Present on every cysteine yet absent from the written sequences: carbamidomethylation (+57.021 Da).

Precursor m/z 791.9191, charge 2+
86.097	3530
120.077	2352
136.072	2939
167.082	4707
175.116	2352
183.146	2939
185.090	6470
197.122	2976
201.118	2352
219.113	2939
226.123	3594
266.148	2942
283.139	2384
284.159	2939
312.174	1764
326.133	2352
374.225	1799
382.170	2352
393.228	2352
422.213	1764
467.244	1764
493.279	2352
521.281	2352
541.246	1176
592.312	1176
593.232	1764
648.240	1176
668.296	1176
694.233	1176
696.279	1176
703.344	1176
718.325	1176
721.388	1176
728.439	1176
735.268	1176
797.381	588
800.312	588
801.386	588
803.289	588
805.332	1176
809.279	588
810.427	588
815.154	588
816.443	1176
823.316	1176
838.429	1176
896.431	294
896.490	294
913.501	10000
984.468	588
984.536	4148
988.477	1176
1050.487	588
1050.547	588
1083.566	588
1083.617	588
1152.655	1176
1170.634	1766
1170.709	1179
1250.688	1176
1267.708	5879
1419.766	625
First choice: DSIPSVAPLYFAFR
Estimated probability: 99%
Chemical formula: C76H111N17O20; Calculated mass: 1581.8191 Da; Bonds covered: 9 of 13; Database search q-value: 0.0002; Neutral mass: 1581.824 Da
Fragment annotation:
86.097	3530 <imm L/I>
120.077	2352 <?>
136.072	2939 <?>
167.082	4707 <?>
175.116	2352 <y1>
183.146	2939 <?>
185.090	6470 <?>
197.122	2976 <?>
201.118	2352 <?>
219.113	2939 <?>
226.123	3594 <?>
266.148	2942 <PSV-18 internal>
283.139	2384 <?>
284.159	2939 <PSV internal>
312.174	1764 <?>
326.133	2352 <?>
374.225	1799 <?>
382.170	2352 <?>
393.228	2352 <y3>
422.213	1764 <?>
467.244	1764 <?>
493.279	2352 <?>
521.281	2352 <PLYF internal>
541.246	1176 <?>
592.312	1176 <PLYFA internal>
593.232	1764 <?>
648.240	1176 <?>
668.296	1176 <?>
694.233	1176 <?>
696.279	1176 <?>
703.344	1176 <y5>
718.325	1176 <?>
721.388	1176 <?>
728.439	1176 <?>
735.268	1176 <?>
797.381	588 <?>
800.312	588 <?>
801.386	588 <?>
803.289	588 <?>
805.332	1176 <?>
809.279	588 <?>
810.427	588 <?>
815.154	588 <?>
816.443	1176 <y6>
823.316	1176 <?>
838.429	1176 <?>
896.431	294 <?>
896.490	294 <y7-17>
913.501	10000 <y7>
984.468	588 <?>
984.536	4148 <y8>
988.477	1176 <?>
1050.487	588 <?>
1050.547	588 <?>
1083.566	588 <?>
1083.617	588 <y9>
1152.655	1176 <y10-18>
1170.634	1766 <y10>
1170.709	1179 <?>
1250.688	1176 <y11-17>
1267.708	5879 <y11>
1419.766	625 <?>

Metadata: Digestion of the proteins employed trypsin.